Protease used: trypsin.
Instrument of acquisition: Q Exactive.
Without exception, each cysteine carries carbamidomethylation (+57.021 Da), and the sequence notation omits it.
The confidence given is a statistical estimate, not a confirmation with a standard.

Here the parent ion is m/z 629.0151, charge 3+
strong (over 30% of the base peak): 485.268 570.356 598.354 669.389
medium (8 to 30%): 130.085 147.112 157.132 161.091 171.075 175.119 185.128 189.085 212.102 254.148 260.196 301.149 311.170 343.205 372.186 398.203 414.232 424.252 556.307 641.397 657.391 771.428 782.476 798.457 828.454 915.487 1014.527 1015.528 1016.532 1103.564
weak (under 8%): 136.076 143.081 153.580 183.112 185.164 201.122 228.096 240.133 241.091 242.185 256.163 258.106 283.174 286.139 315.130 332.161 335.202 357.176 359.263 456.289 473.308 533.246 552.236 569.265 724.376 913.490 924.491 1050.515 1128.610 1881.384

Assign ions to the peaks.
mz,ion
147.112,y1 +K
260.196,y2 +L
359.263,y3 +V
473.308,y4 +N
570.356,y5 +P
657.391,y6 +S
771.428,y7 +N
828.454,y8 +G
915.487,y9 +S
1016.532,y10 +T
1103.564,y11 +S
301.149,b3 +KGD
414.232,b4 +I
485.268,b5 +A
598.354,b6 +I
669.389,b7 +A
335.202,b7^2
782.476,b8 +I
130.085,y1-NH3
242.185,y2-H2O
641.397,a7
157.132,internal IA-CO
161.091,internal ST-CO
171.075,internal ST-H2O
183.112,internal IS-H2O
185.128,internal IA
189.085,internal ST
201.122,internal IS
212.102,internal PN
256.163,internal AIA
286.139,internal GDI
311.170,internal PNV
357.176,internal GDIA
398.203,internal SPNV
424.252,internal PNVL

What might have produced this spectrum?
KGDIAIAISTSGNSPNVLK
Estimated probability: 99%